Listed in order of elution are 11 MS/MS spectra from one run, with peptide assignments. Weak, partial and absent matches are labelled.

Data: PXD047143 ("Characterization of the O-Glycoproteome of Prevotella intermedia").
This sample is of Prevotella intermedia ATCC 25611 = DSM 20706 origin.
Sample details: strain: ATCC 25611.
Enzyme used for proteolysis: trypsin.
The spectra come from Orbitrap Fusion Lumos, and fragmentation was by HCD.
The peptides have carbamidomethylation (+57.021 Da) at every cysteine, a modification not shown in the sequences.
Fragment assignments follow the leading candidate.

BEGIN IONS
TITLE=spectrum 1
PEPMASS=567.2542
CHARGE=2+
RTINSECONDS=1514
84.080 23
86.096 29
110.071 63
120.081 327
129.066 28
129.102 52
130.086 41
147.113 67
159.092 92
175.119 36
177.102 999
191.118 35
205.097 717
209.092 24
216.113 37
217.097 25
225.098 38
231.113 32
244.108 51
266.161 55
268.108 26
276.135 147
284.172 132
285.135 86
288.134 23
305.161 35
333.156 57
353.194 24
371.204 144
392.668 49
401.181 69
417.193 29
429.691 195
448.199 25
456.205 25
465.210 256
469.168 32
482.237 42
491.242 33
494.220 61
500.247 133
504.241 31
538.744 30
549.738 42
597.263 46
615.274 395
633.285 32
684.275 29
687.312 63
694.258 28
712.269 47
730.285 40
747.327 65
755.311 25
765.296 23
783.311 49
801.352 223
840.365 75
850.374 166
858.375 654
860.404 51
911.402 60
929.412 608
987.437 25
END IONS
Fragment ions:
177.102 a2
205.097 b2
858.375 y7
929.412 y8
615.274 y5
120.081 immonium F
465.210 y8^2
801.352 y6
429.691 y7^2
276.135 b3
371.204 y3
500.247 y4
284.172 y2
159.092 immonium W
840.365 y7-H2O
401.181 y6^2
147.113 y1
110.071 immonium H
911.402 y8-H2O
333.156 b4
266.161 y2-H2O
129.102 y1-H2O
244.108 internal-GW
392.668 y6-NH3^2
597.263 y5-H2O
482.237 y4-H2O
130.086 y1-NH3
225.098 internal-SH
216.113 internal-GW-CO
305.161 a4
469.168 internal-DESH
538.744 y9^2
129.066 internal-AG
456.205 y8-H2O^2
353.194 y3-H2O
84.080 immonium K-NH3
Best candidate: GFAGWDESHK (0.99)
Mods: none; Calculated monoisotopic mass: 1132.4938 Da; Explained intensity: 84%
Another precursor seems to contribute: FHYYEGYR (2+), giving y1 175.119, b2 285.135, b3 448.199, y5 687.312, y6 850.374, y7 987.437

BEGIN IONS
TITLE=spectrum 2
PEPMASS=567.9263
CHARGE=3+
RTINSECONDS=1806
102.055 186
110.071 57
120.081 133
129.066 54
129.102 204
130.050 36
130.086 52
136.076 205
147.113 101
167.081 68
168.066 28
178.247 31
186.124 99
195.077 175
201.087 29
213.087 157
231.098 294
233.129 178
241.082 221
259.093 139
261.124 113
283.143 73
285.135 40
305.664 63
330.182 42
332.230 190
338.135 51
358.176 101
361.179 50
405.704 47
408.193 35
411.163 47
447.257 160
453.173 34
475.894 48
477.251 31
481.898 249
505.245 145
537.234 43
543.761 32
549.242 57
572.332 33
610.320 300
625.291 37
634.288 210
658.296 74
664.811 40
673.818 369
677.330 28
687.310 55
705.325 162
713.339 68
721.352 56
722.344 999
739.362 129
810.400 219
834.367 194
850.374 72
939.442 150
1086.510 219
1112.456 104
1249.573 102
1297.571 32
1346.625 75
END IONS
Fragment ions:
722.344 y12^2
673.818 y11^2
610.320 y5
231.098 a2
481.898 y12^3
241.082 b2-H2O
1086.510 y9
810.400 y7
634.288 internal-PPYFE
136.076 immonium Y
129.102 y1-H2O
332.230 y3
102.055 a1
233.129 internal-PY-CO
705.325 internal-PPYFEA
447.257 y4
939.442 y8
505.245 internal-PPYF
259.093 b2
120.081 immonium F
739.362 y6
261.124 internal-PY
1249.573 y10
358.176 internal-PPY
147.113 y1
186.124 internal-GK
1346.625 y11
713.339 y12-H2O^2
305.664 y5^2
721.352 y6-H2O
130.086 y1-NH3
338.135 b3-H2O
361.179 y6-H2O^2
405.704 y7^2
537.234 internal-PYFE
664.811 y11-H2O^2
625.291 y10^2
408.193 internal-PYF
543.761 y9^2
201.087 internal-EA
Best candidate: EEPPYFEAEYDGKK (0.99)
Mods: none; Calculated monoisotopic mass: 1700.7570 Da; Explained intensity: 80%

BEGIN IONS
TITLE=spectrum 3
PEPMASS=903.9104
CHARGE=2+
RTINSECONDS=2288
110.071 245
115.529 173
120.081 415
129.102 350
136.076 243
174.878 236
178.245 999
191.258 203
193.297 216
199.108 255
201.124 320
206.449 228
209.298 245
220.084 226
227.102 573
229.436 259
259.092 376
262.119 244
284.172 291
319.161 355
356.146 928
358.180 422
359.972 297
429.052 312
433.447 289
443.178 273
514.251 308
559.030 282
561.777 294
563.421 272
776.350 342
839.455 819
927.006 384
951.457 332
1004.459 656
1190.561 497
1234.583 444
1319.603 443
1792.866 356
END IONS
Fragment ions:
356.146 internal-PEE
1004.459 y8
1190.561 y10
1319.603 y11
120.081 immonium F
129.102 y1-H2O
776.350 y6
284.172 y2
443.178 internal-PEES
110.071 immonium H
262.119 b2
Best candidate: FNPEESVLDACFNHK (0.90)
Mods: only the fixed ones; Calculated monoisotopic mass: 1805.8043 Da; Explained intensity: 33%

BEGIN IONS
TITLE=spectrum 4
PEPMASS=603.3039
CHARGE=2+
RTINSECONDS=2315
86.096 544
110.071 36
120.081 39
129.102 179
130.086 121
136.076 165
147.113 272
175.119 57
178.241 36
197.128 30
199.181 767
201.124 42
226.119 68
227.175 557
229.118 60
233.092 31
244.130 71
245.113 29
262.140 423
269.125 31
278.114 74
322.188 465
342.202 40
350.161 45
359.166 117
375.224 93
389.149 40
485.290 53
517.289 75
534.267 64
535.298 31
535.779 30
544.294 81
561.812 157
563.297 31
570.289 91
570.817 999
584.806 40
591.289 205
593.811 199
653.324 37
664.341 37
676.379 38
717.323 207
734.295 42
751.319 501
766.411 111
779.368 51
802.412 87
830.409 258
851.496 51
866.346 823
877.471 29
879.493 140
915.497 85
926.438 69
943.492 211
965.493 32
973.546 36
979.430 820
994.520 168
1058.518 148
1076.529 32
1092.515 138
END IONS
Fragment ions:
866.346 y7
979.430 y8
199.181 a2
227.175 b2
86.096 immonium L/I
751.319 y6
322.188 y2
591.289 y5
1092.515 y9
534.267 y4
229.118 internal-ID
175.119 y1
201.124 internal-ID-CO
734.295 y6-NH3
389.149 internal-IDC
342.202 internal-LID
120.081 immonium F
Best candidate: ILIDCGPDFR (0.99)
Mods: only the fixed ones; Calculated monoisotopic mass: 1204.5910 Da; Explained intensity: 49%

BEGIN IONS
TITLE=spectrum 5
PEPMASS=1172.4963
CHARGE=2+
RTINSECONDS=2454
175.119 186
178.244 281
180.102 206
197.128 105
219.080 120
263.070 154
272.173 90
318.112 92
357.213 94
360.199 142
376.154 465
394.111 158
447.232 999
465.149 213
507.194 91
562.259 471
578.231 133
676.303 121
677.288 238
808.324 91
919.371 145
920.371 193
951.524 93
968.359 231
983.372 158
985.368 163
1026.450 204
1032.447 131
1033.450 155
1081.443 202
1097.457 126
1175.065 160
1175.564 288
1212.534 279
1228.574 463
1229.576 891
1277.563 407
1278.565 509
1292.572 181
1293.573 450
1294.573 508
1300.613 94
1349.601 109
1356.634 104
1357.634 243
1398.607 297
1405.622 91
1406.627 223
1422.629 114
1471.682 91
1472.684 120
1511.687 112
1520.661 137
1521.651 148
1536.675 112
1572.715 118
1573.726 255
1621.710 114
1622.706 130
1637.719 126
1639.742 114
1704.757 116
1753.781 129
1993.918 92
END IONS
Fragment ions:
447.232 y5
562.259 y6
376.154 b3
1228.574 y12-CH4SO
465.149 internal-M(ox)DMA
175.119 y1
1292.572 y12
983.372 y9
394.111 internal-M(ox)DM
1033.450 y10-CH4SO isotope
1521.651 b14
919.371 y9-CH4SO
360.199 y4
578.231 b5
1032.447 y10-CH4SO
676.303 y7
197.128 b2-CH4SO
1356.634 y14-CH4SO
318.112 internal-DMA
507.194 b4
Best candidate: IM(ox)DMAMTNGAPVICM(ox)NDSGGAR (0.95)
Mods: oxidation on M2 and oxidation on M15; Calculated monoisotopic mass: 2342.9786 Da; Explained intensity: 34%

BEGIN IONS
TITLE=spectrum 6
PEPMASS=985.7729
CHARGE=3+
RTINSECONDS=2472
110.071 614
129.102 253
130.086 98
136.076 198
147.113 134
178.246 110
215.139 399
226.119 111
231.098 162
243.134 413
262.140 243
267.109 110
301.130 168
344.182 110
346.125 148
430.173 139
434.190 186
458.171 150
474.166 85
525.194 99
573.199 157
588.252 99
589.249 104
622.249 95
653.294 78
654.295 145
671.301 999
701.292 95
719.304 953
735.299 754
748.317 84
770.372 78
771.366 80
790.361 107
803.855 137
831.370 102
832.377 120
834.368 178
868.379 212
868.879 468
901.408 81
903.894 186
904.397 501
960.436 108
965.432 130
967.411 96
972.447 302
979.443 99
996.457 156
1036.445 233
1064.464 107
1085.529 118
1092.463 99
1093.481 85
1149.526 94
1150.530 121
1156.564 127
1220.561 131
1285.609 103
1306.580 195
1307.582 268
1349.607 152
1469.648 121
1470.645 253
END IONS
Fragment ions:
719.304 y7
110.071 immonium H
243.134 b2
215.139 a2
972.447 y10-CH4SO
1307.582 b11 isotope
129.102 y1-H2O
262.140 y2
1036.445 y10
868.379 b14^2
136.076 immonium Y
1306.580 b11
903.894 b15^2
434.190 y4
301.130 internal-YH
231.098 internal-ET
573.199 internal-PGMGDD
1349.607 y13
458.171 internal-PGMGD
346.125 internal-TED
430.173 internal-YHE
803.855 b13^2
147.113 y1
1220.561 y12
1156.564 y12-CH4SO
1469.648 b12
1150.530 y11 isotope
1085.529 y11-CH4SO
344.182 b3
267.109 internal-HE
960.436 b16^2
1285.609 y13-CH4SO
831.370 b7
588.252 b5
130.086 y1-NH3
622.249 y6
701.292 y7-H2O
1149.526 y11
901.408 y9-CH4SO
Best candidate: IETEDKDFNVDYHEAIAM(ox)VPGMGDDK (0.90) or IETEDKDFNVDYHEAIAMVPGM(ox)GDDK (0.05)
Mods: oxidation on M18; Calculated monoisotopic mass: 2954.2950 Da; Explained intensity: 60%

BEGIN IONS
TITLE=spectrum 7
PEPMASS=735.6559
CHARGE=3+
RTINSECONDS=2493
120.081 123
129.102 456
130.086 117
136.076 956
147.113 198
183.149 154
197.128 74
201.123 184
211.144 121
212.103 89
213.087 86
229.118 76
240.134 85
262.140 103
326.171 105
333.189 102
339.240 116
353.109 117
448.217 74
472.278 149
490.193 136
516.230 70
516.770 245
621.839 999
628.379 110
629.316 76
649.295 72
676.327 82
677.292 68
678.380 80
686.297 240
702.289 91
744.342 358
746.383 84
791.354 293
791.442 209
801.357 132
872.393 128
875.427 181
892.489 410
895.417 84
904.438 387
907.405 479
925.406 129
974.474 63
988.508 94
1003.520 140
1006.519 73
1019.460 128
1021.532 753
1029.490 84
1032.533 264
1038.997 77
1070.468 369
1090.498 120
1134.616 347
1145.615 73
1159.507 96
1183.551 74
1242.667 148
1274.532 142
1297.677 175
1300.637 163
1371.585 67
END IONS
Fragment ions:
136.076 immonium Y
129.102 y1-H2O
147.113 y1
1300.637 y11
801.357 y6
872.393 y7
1019.460 y8
120.081 immonium F
1090.498 y9
130.086 y1-NH3
702.289 y5
895.417 y15^2
Best candidate: EDGNPNYDPLAFAVEECHK (0.90)
Mods: only the fixed ones; Calculated monoisotopic mass: 2203.9480 Da; Explained intensity: 22%

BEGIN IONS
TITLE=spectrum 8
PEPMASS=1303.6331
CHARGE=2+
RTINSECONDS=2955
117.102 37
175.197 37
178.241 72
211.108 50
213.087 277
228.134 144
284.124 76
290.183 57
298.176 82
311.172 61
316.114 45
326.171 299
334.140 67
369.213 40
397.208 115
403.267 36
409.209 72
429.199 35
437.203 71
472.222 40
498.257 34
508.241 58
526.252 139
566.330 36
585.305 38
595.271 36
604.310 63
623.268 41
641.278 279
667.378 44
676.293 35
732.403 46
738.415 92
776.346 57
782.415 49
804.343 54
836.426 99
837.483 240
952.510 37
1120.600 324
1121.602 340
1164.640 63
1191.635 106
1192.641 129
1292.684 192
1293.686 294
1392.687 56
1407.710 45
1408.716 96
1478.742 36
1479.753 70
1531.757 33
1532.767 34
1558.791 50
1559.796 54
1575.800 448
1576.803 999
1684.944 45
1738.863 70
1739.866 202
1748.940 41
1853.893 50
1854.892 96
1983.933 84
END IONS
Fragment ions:
1575.800 y15
1293.686 y12 isotope
1292.684 y12
228.134 b2
1192.641 y11 isotope
1191.635 y11
1854.892 y17 isotope
1738.863 y16
211.108 b2-NH3
1853.893 y17
1407.710 y13
1478.742 y14
Best candidate: VQPDIAEDYPADTVPADVATYISR (0.90)
Mods: none; Calculated monoisotopic mass: 2605.2548 Da; Explained intensity: 23%

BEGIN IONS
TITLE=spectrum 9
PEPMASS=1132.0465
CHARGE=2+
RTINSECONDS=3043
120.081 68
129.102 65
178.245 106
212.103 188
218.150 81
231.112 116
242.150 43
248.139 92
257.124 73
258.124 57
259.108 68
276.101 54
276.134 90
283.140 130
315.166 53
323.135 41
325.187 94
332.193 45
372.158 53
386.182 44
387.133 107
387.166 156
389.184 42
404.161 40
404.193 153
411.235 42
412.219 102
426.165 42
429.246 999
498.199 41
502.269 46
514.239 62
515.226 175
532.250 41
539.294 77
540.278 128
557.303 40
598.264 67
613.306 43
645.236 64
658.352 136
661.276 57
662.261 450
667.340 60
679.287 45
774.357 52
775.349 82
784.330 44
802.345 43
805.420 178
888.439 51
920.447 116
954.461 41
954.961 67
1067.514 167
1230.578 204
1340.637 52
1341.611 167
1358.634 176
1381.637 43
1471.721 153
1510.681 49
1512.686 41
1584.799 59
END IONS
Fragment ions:
429.246 y4
662.261 b5-NH3
1230.578 y10
212.103 internal-PN
805.420 y7
1358.634 y11
515.226 b4-NH3
1341.611 y11-NH3
1067.514 y9
387.166 b3-NH3
404.193 b3
1471.721 y12
658.352 y6
283.140 internal-PNA
540.278 y5-NH3
920.447 y8
412.219 y4-NH3
248.139 a2
276.134 b2
775.349 b6-NH3
218.150 y2
257.124 internal-QQ
120.081 immonium F
259.108 b2-NH3
129.102 y1-H2O
514.239 b4-H2O
1584.799 y13
661.276 b5-H2O
258.124 b2-H2O
276.101 internal-QM(ox)
315.166 y3-NH3
1340.637 y11-H2O
774.357 b6-H2O
502.269 internal-QM(ox)LI
332.193 y3
679.287 b5
386.182 b3-H2O
242.150 internal-IQ
426.165 internal-YFD
411.235 y4-H2O
389.184 internal-QM(ox)L
532.250 b4
557.303 y5
404.161 internal-QQM(ox)
Best candidate: QFQQM(ox)LIQYFDFTQPNAK (0.99)
Mods: oxidation on M5; Calculated monoisotopic mass: 2262.0779 Da; Explained intensity: 81%

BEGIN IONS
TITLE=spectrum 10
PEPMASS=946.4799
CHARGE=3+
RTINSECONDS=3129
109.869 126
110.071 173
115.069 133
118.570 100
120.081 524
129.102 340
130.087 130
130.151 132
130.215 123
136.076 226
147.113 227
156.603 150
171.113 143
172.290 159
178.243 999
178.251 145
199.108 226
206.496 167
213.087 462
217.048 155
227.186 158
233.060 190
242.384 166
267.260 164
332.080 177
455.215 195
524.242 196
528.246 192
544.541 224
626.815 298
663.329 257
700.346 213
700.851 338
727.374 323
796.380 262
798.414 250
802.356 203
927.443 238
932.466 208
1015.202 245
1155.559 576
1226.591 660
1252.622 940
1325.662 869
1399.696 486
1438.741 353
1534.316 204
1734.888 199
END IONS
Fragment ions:
1252.622 y11
1325.662 b13
1226.591 b12
1155.559 b11
120.081 immonium F
1399.696 y12
213.087 internal-PD
1438.741 b14
129.102 y1-H2O
700.851 y12^2 isotope
727.374 y6
626.815 y11^2
663.329 b13^2
798.414 y7
927.443 y8
147.113 y1
136.076 immonium Y
700.346 y12^2
455.215 internal-PDIE
171.113 internal-AV
130.087 y1-NH3
Best candidate: KIDSPIEGEADAVIFPDIEAGNVFYK (0.90)
Mods: none; Calculated monoisotopic mass: 2836.4171 Da; Explained intensity: 59%

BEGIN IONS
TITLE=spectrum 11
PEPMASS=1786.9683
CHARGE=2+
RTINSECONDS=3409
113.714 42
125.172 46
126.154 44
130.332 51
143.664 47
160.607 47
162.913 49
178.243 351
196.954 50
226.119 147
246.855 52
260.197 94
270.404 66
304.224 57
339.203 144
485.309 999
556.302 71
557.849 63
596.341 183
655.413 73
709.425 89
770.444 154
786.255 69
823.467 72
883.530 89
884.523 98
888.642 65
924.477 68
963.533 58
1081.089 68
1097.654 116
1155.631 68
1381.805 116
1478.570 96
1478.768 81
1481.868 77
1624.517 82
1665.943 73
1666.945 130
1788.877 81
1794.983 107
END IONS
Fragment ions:
485.309 y4
596.341 b7-H2O
770.444 y7
226.119 internal-PQ
339.203 internal-PQI
1666.945 y16 isotope
1097.654 y10
1381.805 y13
260.197 y2
883.530 y8
709.425 b8-H2O
1665.943 y16
655.413 y6
Best candidate: ILATGGTIAGVSASATSSAYGAGQVGVQTLIDAVPQIK (0.60) or other (0.40)